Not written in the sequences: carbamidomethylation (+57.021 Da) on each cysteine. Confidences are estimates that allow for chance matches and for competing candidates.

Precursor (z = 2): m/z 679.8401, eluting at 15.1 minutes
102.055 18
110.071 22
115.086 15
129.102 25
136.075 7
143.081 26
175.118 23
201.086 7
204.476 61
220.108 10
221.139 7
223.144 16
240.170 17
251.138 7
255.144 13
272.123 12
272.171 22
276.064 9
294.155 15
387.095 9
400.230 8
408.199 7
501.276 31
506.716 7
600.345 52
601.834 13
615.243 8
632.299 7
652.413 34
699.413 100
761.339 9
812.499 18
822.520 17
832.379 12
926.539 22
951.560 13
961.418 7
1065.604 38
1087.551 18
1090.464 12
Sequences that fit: {"AAECN[Deamidated]IVVTQPR": "95%"}
Elemental formula: C56H95N17O20S
Monoisotopic mass: 1357.6660 Da
Mass error: -0.3 ppm
Intensity explained: 48%
Bond coverage: 9 of 11
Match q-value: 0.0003
Protein: ATP-dependent RNA helicase A (Dhx9, O70133)
Taxon: Mus musculus
Order not fixed by the main ion series: C4-N5
Matched peaks:
  699.413 y_6
  600.345 y_5
  501.276 y_4
  143.081 b_2
  175.118 y_1
  272.171 y_2
  812.499 y_7
  1087.551 y_9
  102.055 E immonium
  115.086 a_2
  255.144 y_2-17
  272.123 b_3
  276.064 internal-CN[Deamidated]
  400.230 y_3
  201.086 internal-AE

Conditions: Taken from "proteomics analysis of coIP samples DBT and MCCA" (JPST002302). The specimen is from Mus musculus. The sample: treatment: anti-MCCA antibody pull-down. Peptides were produced with trypsin as the protease. Mass spectrometer: Q Exactive. Fragmentation method: HCD.